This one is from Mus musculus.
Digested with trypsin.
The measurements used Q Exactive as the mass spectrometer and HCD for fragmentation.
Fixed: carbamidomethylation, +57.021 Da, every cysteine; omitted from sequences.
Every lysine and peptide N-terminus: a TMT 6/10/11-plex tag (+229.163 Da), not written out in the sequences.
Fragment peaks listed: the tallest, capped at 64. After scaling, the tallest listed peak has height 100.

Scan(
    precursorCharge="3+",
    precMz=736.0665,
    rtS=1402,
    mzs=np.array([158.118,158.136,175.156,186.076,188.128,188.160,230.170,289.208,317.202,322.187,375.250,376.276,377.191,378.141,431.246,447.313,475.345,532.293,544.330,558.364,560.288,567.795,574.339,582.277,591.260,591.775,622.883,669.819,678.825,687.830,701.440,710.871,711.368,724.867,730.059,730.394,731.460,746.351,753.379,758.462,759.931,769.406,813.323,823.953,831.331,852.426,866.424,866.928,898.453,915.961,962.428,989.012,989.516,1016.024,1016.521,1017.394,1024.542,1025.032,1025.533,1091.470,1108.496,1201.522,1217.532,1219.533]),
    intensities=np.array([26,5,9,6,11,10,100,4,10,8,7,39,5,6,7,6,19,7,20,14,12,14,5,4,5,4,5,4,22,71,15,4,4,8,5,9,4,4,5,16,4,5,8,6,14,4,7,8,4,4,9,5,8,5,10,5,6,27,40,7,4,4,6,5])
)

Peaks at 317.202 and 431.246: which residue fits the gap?
That is a gap of 114.044, so it matches asparagine (N) (residue mass 114.043).

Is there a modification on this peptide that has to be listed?
No, none.

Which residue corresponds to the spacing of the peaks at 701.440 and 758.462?
Gap: 57.022 | Match: glycine (G) | Residue mass: 57.021

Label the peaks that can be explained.
y1 376.28, y2 475.35, y4 701.44, y5 758.46, y6^2 558.36, y7^2 622.88, y11^2 823.95, b1 317.20, b2 431.25, b3 560.29, b5 746.35, b7 962.43, b8 1091.47, b9^2 724.87, b10^2 753.38, b12^2 866.42, b13^2 915.96, a1 289.21, a3 532.29, p-18^3 730.06, p-17^3 730.39, int. EKG 544.33, tag ion 230.17, b12^2 M+1 866.93

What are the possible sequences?
1. SNEEGSEEKGPEVK: confident

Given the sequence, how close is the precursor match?
Theoretical m/z 736.0651; mass error +2.0 ppm.

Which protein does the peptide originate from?
14-3-3 protein sigma (Sfn, O70456), residues 69 to 82.

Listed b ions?
b1, b2, b3, b5, b7, b8, b9, b10, b12 and b13.

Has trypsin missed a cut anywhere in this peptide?
The peptide has 1, after K9.